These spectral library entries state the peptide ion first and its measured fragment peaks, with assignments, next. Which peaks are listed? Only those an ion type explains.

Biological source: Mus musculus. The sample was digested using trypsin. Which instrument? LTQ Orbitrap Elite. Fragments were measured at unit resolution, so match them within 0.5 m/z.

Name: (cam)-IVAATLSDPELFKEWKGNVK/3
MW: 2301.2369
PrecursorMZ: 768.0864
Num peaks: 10
270.13 5 b2+
341.14 6 b3+
738.36 18 y12++
795.50 4 y13++
839.14 23 y14++
895.44 7 y15++
946.37 28 y16++
981.77 25 y17++
1008.32 13 y18-H2O++ or y18-NH3++
1017.53 100 y18++
Probability correct: 0.85